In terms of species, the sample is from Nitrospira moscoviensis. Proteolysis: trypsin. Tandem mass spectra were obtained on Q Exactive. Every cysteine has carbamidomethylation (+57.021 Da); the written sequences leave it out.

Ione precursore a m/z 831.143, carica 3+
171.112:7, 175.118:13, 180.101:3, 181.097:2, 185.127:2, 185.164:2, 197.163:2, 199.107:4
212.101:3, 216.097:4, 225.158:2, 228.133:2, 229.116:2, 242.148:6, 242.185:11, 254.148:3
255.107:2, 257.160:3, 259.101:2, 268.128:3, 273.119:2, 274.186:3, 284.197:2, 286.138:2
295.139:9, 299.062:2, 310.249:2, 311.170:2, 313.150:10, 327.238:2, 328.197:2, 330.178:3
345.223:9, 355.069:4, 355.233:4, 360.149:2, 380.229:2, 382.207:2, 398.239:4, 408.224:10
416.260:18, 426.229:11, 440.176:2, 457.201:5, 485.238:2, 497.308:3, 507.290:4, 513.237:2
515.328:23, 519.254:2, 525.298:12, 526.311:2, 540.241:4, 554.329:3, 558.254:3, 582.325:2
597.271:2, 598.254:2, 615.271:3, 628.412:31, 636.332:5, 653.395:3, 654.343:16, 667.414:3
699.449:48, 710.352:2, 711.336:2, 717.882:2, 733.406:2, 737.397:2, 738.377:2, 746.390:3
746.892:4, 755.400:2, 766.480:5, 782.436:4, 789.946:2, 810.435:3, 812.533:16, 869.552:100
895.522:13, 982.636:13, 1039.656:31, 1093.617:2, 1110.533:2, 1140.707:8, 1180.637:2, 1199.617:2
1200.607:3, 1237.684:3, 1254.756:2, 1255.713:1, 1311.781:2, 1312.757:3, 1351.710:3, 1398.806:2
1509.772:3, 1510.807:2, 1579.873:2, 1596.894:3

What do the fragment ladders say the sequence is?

Precursor record: m/z 831.143 | charge 3+ | neutral mass 2490.407 Da.

Stepping through the y ions from the C-terminus, beginning from water plus a proton (19.018):
y1 175.118: +156.100 = R
y2 274.186: +99.068 = V
y3 345.223: +71.037 = A
y4 416.260: +71.037 = A
y5 515.328: +99.068 = V
y6 628.412: +113.084 = L/I
y7 699.449: +71.037 = A
y8 812.533: +113.084 = L/I
y9 869.552: +57.019 = G
y10 982.636: +113.084 = L/I
y11 1039.656: +57.020 = G
y12 1140.707: +101.051 = T
y13 1254.756: +114.049 = N
y14 1311.781: +57.025 = G
y15 1398.806: +87.025 = S
y17 1596.894: +198.088 = a gap that may be P + T (this step gives no order)
From the last y ion to the intact peptide (MH+): 894.52 = residues not identified by this step

The b series goes from the N-terminus, and its starting value is a proton (1.007):
b2 242.185: +241.178 = a gap that may be K + L/I (this step gives no order)
b 554.329: +312.144 = residues not identified by this step
b 667.414: +113.085 = L/I
b 766.480: +99.066 = V
b 895.522: +129.042 = E
b 1093.617: +198.095 = a gap that may be P + T (this step gives no order)
b 1237.684: +144.067 = a gap that may be G + S (this step gives no order)
b 1351.710: +114.026 = N
b 1509.772: +158.062 = a gap that may be A + S, or G + T (this step gives no order)

Result: <gap 241.178><gap 312.144>LVE<gap 198.095>SGNTGLGLALVAAVR, incomplete where a mass is shown. Leu and Ile weigh the same, so both are written L.

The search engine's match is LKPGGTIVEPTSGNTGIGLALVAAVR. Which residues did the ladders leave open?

The gap of 241.178 is LK, calculated 241.179.
The gap of 312.144 is PGGT, calculated 312.143.
The gap of 198.095 is PT, calculated 198.100.
The whole peptide comes to 2490.417 Da, against 2490.407 measured.

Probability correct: 99%
Interpreted peaks: int. GI = 171.112, y1 = 175.118, int. PT-H2O = 181.097, int. LA = 185.127, int. PT = 199.107, int. PGG = 212.101, int. NT = 216.097, b2-NH3 = 225.158, int. GIG = 228.133, int. VE = 229.116, int. GLA = 242.148, b2 = 242.185, int. GNT-H2O = 255.107, y2-NH3 = 257.160, int. SGN = 259.101, int. PTS-H2O = 268.128, int. GNT = 273.119, y2 = 274.186, int. IGL = 284.197, int. PTS = 286.138, int. PGGT = 313.150, y3-NH3 = 328.197, y3 = 345.223, int. IGLA = 355.233, int. TSGN = 360.149, y4 = 416.260, int. PTSGN = 457.201, y5 = 515.328, int. PGGTIV = 525.298, b6 = 554.329, b12-NH3++ = 582.325, y6 = 628.412, b7 = 667.414, y7 = 699.449, b15-H2O++ = 717.882, b16-H2O++ = 746.390, b16-NH3++ = 746.892, b16++ = 755.400, b8 = 766.480, y17-H2O++ = 789.946, y8 = 812.533, y9 = 869.552, b9 = 895.522, y10 = 982.636, y11 = 1039.656, b11 = 1093.617, y12 = 1140.707, b13 = 1237.684, y13 = 1254.756, y14 = 1311.781, b14 = 1351.710, y15 = 1398.806, b16 = 1509.772, y17-NH3 = 1579.873, y17 = 1596.894